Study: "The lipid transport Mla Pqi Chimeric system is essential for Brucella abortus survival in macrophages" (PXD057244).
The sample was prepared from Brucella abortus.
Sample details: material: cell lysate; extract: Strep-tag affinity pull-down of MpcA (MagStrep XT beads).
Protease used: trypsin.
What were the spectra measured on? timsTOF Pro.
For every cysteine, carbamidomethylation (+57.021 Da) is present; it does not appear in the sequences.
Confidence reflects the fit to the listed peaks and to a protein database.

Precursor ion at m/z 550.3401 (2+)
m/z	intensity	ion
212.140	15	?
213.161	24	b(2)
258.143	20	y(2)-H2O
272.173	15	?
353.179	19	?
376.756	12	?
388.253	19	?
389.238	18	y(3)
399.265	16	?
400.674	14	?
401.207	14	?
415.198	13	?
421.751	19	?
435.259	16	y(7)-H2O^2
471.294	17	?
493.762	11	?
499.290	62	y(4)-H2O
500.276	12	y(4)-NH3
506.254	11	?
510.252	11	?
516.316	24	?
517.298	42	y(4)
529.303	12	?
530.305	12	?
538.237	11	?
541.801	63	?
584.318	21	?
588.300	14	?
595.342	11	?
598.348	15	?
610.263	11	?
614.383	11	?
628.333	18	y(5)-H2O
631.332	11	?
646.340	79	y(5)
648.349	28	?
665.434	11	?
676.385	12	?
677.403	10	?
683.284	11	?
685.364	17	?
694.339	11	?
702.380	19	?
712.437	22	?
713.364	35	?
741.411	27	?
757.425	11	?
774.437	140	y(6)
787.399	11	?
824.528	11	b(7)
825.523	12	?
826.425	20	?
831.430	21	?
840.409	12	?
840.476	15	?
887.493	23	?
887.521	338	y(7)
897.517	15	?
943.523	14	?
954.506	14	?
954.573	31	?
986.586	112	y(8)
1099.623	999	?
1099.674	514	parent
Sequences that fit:
1) LVLKEQIEK, high
Mods: none; Chemical formula: C50H90N12O15; Calculated mass: 1098.6649 Da; Precursor error: +0.7 ppm; Matched intensity: 44%; From protein: DUF465 domain-containing protein (BruAb1_1726, Q57BE0); Protein positions: 43-51; Protein's organism: Brucella abortus; Residues whose order the peaks leave open: E8-K9
Probably co-isolated: RLQADELVR [z=2] - y(4) 516.316, b(5) 584.318, y(6) 702.380, y(8) 943.523